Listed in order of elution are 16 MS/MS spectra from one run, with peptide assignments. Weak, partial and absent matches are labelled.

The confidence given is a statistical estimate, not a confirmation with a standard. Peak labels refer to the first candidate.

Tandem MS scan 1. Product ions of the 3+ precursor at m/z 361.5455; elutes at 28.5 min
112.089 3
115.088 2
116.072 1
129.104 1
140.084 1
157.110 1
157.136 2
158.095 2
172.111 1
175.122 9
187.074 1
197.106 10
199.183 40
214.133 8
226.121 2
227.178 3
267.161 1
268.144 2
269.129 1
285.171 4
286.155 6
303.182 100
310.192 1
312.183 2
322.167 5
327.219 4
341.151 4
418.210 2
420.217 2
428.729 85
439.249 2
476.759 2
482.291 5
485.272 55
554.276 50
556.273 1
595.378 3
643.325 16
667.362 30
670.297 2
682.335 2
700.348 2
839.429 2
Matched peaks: 112.089 immonium R-NH3 | 157.110 y1-H2O | 158.095 y1-NH3 | 175.122 y1 | 199.183 a2 | 214.133 internal GR | 226.121 internal PQ | 227.178 b2 | 285.171 y2-H2O | 286.155 y2-NH3 | 303.182 y2 | 322.167 y5++ | 327.219 internal IGR | 341.151 internal PQD | 418.210 y3 | 420.217 y7-NH3++ | 428.729 y7++ | 439.249 internal GRPQ | 476.759 y8-NH3++ | 485.272 y8++ | 643.325 y5 | 839.429 y7-NH3
Peptide call: LIGRPQDQR (confidence 0.99)
Mods: none
Precursor mass error: +14.2 ppm
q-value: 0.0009
Peptide ends: one end was not made by the enzyme

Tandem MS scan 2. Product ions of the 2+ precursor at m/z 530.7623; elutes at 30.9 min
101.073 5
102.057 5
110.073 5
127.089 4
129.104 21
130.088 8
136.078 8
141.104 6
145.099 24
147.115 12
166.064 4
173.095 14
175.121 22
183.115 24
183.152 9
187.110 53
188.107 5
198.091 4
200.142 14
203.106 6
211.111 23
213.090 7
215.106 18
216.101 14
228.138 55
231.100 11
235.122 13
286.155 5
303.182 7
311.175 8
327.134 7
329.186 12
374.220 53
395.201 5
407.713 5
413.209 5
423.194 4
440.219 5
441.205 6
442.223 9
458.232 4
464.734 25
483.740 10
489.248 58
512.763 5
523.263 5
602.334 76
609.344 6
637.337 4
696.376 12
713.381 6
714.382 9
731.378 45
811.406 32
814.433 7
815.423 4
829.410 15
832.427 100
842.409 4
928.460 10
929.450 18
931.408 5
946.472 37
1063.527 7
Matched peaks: no assignments
Peptide call: no confident match

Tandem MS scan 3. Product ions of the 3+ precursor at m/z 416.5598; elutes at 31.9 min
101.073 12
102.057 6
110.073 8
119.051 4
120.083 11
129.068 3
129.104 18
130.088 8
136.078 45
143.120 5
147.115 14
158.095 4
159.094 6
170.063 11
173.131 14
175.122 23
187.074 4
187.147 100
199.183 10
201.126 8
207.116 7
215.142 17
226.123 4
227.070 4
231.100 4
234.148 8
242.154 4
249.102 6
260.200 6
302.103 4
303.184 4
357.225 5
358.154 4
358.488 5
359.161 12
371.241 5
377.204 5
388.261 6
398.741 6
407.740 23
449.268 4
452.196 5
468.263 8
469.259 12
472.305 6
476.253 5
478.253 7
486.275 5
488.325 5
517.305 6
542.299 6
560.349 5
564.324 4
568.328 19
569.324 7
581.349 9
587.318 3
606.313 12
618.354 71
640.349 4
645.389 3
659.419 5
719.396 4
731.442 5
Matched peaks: 110.073 immonium H | 129.104 y1-H2O | 130.088 y1-NH3 | 136.078 immonium Y | 147.115 y1 | 207.116 a2 | 234.148 y2 | 398.741 y7++ | 449.268 y8++ | 542.299 y10++ | 560.349 y5 | 659.419 y6
Peptide call: YADTHVVNISK selected as M+1 (confidence 0.98)
Mods: none
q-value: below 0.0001

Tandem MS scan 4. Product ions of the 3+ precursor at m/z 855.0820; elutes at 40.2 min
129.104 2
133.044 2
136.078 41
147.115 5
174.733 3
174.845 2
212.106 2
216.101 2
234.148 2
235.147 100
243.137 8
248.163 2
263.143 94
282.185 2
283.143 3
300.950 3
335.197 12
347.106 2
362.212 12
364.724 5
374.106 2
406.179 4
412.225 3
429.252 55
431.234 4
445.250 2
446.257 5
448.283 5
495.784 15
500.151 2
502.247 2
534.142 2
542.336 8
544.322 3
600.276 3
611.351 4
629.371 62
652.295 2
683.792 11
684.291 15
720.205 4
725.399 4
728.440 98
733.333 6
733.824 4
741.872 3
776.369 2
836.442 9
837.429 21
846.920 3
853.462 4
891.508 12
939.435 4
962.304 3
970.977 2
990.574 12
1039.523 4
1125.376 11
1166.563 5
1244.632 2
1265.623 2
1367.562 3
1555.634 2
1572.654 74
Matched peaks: 129.104 y1-H2O | 133.044 immonium C(cam) | 136.078 immonium Y | 147.115 y1 | 248.163 y2 | 335.197 y3 | 448.283 y4 | 600.276 y10++ | 611.351 y5 | 725.399 y6 | 853.462 y7 | 1039.523 y9 | 1572.654 y13-NH3
Peptide call: M(ox)RVN(deam)ITLKC(cam)TEC(cam)GEQNYISTK selected as M+1 (confidence 0.75); or M(ox)RVNITLKC(cam)TEC(cam)GEQNYISTK selected as M+2 (confidence 0.15)

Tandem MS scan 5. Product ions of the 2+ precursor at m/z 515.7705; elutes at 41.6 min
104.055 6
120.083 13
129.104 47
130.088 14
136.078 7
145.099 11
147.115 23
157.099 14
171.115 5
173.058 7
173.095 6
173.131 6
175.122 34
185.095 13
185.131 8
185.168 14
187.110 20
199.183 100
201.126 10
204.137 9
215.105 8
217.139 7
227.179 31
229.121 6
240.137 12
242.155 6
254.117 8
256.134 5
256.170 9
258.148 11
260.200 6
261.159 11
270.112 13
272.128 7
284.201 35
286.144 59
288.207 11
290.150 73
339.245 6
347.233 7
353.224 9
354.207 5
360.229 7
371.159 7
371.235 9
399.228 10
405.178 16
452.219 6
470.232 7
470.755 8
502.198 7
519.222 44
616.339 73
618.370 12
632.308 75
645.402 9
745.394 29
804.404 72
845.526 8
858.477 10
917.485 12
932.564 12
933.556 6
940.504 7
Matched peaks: 173.058 b2 | 175.122 y1 | 258.148 a3 | 286.144 b3 | 290.150 y2 | 371.235 a4 | 399.228 b4 | 405.178 y3 | 502.198 y4-NH3 | 519.222 y4 | 632.308 y5 | 745.394 y6 | 858.477 y7
Peptide call: GDLLLNN(deam)DR (confidence 0.99)
Mods: deamidation on N7
Precursor mass error: +16.8 ppm
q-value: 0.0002

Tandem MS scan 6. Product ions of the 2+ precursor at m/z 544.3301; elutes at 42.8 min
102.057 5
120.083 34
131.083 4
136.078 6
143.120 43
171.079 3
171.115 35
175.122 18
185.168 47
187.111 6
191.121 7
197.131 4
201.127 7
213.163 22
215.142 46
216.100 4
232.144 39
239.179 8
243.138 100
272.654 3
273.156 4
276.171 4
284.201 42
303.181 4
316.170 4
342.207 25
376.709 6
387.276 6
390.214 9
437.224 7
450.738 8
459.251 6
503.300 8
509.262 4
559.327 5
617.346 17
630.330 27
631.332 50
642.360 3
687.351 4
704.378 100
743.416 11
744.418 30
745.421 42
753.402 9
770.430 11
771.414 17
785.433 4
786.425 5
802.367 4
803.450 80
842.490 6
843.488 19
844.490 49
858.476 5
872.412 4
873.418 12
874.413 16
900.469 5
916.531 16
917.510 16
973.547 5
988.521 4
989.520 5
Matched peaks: 143.120 a2 | 171.115 b2 | 175.122 y1 | 276.171 y2 | 284.201 b3 | 390.214 y3 | 503.300 y4 | 617.346 y5 | 687.351 y6-NH3 | 704.378 y6 | 785.433 y7-H2O | 786.425 y7-NH3 | 803.450 y7 | 916.531 y8
Peptide call: GLIVSNLNTR selected as M+1 (confidence 0.99)
Mods: none
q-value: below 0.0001

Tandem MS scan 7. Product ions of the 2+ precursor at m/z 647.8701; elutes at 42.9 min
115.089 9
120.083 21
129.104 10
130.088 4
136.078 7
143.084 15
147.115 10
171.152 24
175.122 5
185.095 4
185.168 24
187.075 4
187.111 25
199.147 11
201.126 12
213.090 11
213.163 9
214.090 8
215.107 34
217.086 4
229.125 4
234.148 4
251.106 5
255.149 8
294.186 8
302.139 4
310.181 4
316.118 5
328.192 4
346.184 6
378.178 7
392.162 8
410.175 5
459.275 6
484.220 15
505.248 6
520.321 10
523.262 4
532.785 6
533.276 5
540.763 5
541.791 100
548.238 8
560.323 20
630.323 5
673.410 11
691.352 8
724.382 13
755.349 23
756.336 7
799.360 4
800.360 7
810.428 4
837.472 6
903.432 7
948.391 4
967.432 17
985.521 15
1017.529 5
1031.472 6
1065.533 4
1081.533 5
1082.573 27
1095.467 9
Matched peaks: 175.122 y1 | 185.168 a2 | 213.163 b2 | 410.175 internal PGDGT(-h2o) | 459.275 y4 | 523.262 internal PGDGT(-h2o)I | 532.785 y11-H2O++ | 533.276 y11-NH3++ | 541.791 y11++ | 560.323 y5 | 673.410 y6 | 985.521 y10 | 1082.573 y11
Peptide call: LVPGDGT(-h2o)ITINGR (confidence 0.45); or LVPGD(-h2o)GTITINGR (confidence 0.45)

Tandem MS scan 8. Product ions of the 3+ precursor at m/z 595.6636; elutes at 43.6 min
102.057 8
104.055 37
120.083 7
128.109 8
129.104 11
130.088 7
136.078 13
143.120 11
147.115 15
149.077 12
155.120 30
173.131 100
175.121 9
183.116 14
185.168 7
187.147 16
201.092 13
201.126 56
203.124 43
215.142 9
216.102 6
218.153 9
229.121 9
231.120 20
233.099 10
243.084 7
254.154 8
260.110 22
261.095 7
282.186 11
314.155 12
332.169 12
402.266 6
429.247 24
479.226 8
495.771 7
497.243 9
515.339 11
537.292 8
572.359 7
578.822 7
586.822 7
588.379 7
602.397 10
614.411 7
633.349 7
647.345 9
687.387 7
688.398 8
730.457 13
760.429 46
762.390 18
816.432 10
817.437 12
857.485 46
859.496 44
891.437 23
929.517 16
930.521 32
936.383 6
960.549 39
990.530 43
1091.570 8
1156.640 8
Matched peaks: 102.057 a1 | 129.104 y1-H2O | 130.088 y1-NH3 | 147.115 y1 | 429.247 y7++ | 497.243 b5-H2O | 578.822 y10++ | 647.345 y5 | 760.429 y6 | 857.485 y7 | 1156.640 y10
Peptide call: EGINTIAEVPLNEKEK selected as M+1 (confidence 0.90)
Mods: none
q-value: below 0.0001

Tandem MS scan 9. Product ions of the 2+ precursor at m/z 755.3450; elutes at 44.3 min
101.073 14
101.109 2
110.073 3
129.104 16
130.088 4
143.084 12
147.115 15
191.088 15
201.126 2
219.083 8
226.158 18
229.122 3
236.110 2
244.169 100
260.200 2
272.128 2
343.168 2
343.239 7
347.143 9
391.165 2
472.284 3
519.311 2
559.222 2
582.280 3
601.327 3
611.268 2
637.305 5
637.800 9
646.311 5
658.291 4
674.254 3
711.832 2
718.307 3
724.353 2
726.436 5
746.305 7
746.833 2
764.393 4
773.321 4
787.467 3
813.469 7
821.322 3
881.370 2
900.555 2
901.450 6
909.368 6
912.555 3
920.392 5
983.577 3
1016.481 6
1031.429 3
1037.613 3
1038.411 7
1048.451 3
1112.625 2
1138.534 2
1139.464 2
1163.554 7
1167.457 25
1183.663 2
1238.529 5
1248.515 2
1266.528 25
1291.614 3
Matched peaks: 101.073 immonium Q | 101.109 immonium K | 110.073 immonium H | 129.104 y1-H2O | 130.088 y1-NH3 | 147.115 y1 | 191.088 a2 | 201.126 internal EV-CO | 219.083 b2 | 226.158 y2-H2O | 229.122 internal EV | 244.169 y2 | 343.239 y3 | 347.143 b3 | 391.165 internal QFD | 472.284 y4 | 559.222 internal HYEE | 582.280 y9++ | 601.327 y5 | 637.305 y10-H2O++ | 637.800 y10-NH3++ | 646.311 y10++ | 711.832 y11++ | 718.307 a6 | 746.305 b6 | 746.833 prec-NH3++ | 764.393 y6 | 881.370 a7 | 901.450 y7 | 909.368 b7 | 1016.481 y8 | 1038.411 b8 | 1139.464 a9 | 1163.554 y9 | 1167.457 b9 | 1238.529 a10 | 1248.515 b10-H2O | 1266.528 b10 | 1291.614 y10
Peptide call: SMQFDHYEEVPK (confidence 0.99)
Mods: none
Precursor mass error: +9.8 ppm
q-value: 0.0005
Peptide ends: one end was not made by the enzyme

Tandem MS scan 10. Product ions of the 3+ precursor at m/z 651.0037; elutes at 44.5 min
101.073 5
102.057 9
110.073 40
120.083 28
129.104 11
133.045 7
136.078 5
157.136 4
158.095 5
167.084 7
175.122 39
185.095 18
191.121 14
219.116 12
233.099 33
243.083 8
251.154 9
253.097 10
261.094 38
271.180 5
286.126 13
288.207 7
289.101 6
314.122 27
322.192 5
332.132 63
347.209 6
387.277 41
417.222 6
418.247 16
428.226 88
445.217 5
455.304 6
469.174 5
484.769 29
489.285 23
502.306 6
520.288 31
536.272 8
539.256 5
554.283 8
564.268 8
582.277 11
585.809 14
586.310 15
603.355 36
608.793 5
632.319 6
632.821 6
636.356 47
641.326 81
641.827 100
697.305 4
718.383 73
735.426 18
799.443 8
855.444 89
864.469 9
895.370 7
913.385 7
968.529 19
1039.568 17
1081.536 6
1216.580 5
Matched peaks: 101.073 immonium Q | 102.057 immonium E | 120.083 immonium F | 133.045 immonium C(cam) | 158.095 y1-NH3 | 175.122 y1 | 347.209 y3 | 418.247 y4 | 455.304 b4 | 489.285 y5 | 608.793 b10++ | 636.356 y6 | 735.426 y7 | 799.443 b7 | 864.469 y8 | 1216.580 b10
Peptide call: KINVNTEC(cam)QEVFAAATR (confidence 0.99)
Mods: carbamidomethylation on C8
Precursor mass error: +13.5 ppm
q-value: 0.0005
Peptide ends: one end was not made by the enzyme

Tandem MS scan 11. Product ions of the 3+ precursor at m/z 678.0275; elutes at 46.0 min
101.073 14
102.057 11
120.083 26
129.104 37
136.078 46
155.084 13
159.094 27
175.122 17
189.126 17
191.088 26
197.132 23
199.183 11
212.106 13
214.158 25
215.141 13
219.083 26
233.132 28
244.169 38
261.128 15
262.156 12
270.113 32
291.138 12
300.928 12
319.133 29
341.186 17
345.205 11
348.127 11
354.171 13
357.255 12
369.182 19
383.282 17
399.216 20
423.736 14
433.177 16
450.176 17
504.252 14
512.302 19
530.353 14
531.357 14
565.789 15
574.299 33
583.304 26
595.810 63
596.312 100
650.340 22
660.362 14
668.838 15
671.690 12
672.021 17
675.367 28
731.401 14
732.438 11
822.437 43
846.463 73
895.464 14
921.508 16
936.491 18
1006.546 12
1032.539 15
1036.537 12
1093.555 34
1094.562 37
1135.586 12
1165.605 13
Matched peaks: 101.073 a1 | 102.057 immonium E | 159.094 immonium W | 175.122 y1 | 214.158 a2 | 354.171 b3-NH3 | 423.736 y7++ | 650.340 y5 | 671.690 prec-H2O+++ | 672.021 prec-NH3+++ | 731.401 y6-H2O | 846.463 y7 | 895.464 y15++ | 1032.539 y8
Peptide call: QIEAQTAEKWPVTC(cam)LTR selected as M+1 (confidence 0.75)

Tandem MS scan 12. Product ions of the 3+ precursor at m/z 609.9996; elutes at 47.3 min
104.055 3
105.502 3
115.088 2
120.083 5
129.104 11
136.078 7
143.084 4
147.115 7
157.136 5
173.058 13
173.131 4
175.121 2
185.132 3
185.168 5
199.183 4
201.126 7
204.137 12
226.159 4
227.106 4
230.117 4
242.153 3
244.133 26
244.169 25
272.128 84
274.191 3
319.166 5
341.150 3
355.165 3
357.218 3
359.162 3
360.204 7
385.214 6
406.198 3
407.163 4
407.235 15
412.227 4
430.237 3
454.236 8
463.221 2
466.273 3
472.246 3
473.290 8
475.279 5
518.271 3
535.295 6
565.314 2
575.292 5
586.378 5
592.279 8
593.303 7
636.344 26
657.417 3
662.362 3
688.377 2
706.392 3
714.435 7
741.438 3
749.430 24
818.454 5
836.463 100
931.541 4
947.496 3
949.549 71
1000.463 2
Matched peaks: 136.078 immonium Y | 175.121 y1 | 242.153 b3 | 360.204 y3 | 473.290 y4 | 586.378 y5 | 657.417 y6 | 714.435 y7 | 1000.463 b10
Peptide call: GALYGEHASNLGALIANR selected as M+1 (confidence 0.90)
Mods: none
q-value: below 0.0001

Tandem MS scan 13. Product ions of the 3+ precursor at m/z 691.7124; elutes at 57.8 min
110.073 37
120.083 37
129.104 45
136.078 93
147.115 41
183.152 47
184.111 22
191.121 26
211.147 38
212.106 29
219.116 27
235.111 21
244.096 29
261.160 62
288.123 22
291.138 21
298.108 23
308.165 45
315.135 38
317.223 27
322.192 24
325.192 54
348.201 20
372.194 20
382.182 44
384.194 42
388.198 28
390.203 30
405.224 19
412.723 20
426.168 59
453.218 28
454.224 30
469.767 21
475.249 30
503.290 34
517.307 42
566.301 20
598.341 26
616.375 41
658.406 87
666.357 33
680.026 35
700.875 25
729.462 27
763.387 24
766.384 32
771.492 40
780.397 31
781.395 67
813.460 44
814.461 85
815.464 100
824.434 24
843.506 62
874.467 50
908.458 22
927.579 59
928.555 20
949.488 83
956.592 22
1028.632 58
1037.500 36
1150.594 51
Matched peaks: 110.073 immonium H | 129.104 y1-H2O | 136.078 immonium Y | 147.115 y1 | 184.111 a2 | 212.106 b2 | 261.160 y2 | 308.165 b3-NH3 | 322.192 internal LAH | 325.192 b3 | 372.194 y3-H2O | 390.203 y3 | 405.224 b7++ | 503.290 y4 | 666.357 y5 | 700.875 y11++ | 780.397 y6 | 781.395 y6 isotope | 874.467 y14++ | 908.458 y7 | 1037.500 y8 | 1150.594 y9
Peptide call: NPIYLAHILEQNYLENK selected as M+1 (confidence 0.99)
Mods: none
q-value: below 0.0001

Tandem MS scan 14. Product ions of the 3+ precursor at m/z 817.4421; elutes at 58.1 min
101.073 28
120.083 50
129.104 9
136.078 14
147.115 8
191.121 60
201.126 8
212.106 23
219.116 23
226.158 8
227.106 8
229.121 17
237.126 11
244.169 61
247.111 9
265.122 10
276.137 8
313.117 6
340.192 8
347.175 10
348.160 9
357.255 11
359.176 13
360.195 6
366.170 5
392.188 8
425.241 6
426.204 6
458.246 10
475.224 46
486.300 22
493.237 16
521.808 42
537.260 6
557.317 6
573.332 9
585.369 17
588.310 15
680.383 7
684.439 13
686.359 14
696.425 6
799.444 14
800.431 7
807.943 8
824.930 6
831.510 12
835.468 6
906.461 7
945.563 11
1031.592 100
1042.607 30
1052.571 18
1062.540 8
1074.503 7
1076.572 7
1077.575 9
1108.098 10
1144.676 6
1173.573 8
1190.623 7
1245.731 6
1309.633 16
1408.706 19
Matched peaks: 101.073 immonium Q | 120.083 immonium F | 129.104 y1-H2O | 147.115 y1 | 191.121 a2 | 201.126 internal VE-CO | 212.106 internal PN | 219.116 b2 | 226.158 y2-H2O | 229.121 internal VE | 244.169 y2 | 276.137 internal FQ | 340.192 internal EIP | 347.175 b3 | 357.255 y3 | 359.176 internal PNF | 458.246 internal VPNF | 486.300 y4 | 521.808 y9++ | 557.317 internal PNFVV | 585.369 y5 | 684.439 y6 | 686.359 internal PNFVVE | 824.930 y15++ | 831.510 y7 | 945.563 y8 | 1042.607 y9 | 1052.571 y20++ | 1108.098 y21-NH3++ | 1309.633 b13 | 1408.706 b14
Peptide call: AFQGTLLAHTDGD(-h2o)VPNFVVEIPK (confidence 0.30); or AFQGTLLAHTD(-h2o)GDVPNFVVEIPK (confidence 0.30); or AFQGTLLAHT(-h2o)DGDVPNFVVEIPK (confidence 0.25)

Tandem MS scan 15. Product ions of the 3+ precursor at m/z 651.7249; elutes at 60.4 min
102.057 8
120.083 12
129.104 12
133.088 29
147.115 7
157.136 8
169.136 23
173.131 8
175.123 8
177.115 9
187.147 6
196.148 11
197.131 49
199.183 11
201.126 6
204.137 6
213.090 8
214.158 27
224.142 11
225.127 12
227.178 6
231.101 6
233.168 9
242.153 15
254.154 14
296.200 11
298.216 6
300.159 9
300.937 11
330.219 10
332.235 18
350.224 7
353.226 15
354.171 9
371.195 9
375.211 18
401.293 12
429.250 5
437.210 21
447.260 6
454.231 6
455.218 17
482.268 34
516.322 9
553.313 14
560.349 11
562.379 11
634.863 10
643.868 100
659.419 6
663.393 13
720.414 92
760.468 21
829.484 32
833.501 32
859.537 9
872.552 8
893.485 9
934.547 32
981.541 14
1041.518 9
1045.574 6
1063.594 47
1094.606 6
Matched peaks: 102.057 immonium E | 129.104 y1-H2O | 147.115 y1 | 169.136 a2 | 197.131 b2 | 296.200 b3 | 332.235 y2 | 429.250 y3-H2O | 447.260 y3 | 560.349 y4 | 659.419 y5 | 760.468 y6 | 829.484 y15++ | 859.537 y7 | 981.541 b10
Peptide call: VPVPTGSLTELVTVLDK(cam)K (confidence 0.75)

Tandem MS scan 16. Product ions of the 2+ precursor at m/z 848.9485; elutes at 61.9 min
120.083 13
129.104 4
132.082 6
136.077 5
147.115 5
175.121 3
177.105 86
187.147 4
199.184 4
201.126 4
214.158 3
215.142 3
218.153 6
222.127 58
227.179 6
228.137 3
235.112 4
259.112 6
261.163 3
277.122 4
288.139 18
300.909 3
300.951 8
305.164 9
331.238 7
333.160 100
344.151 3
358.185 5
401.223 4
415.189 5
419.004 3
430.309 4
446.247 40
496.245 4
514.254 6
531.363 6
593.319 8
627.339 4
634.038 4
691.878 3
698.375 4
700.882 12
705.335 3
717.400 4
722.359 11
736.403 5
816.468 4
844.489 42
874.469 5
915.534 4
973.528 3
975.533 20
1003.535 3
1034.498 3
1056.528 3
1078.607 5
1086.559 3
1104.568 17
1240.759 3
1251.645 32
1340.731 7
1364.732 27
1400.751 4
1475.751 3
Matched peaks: 120.083 immonium F | 129.104 y1-H2O | 147.115 y1 | 177.105 a1 | 201.126 y2-NH3 | 218.153 y2 | 259.112 internal FE-H2O | 261.163 internal LF | 277.122 internal FE | 305.164 a2 | 331.238 y3 | 333.160 b2 | 415.189 internal PSET | 430.309 y4 | 446.247 b3 | 514.254 internal PSETV | 593.319 b4 | 627.339 internal PSETVL | 705.335 b5-NH3 | 722.359 b5 | 844.489 y8 | 975.533 y9 | 1086.559 y10-H2O | 1104.568 y10 | 1251.645 y11 | 1364.732 y12
Peptide call: (cam)-FQLFEMPSETVLAK (confidence 0.75)

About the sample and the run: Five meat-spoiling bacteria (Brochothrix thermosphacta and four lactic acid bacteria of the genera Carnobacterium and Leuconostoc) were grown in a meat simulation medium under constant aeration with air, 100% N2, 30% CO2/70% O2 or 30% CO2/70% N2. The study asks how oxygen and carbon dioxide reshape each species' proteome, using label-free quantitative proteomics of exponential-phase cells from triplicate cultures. Conditions of this sample: material: bacterial cells; medium: meat simulation medium; time: exponential growth phase. Proteolysis was carried out with trypsin. Acquisition details: instrument Q Exactive HF-X, fragmentation HCD.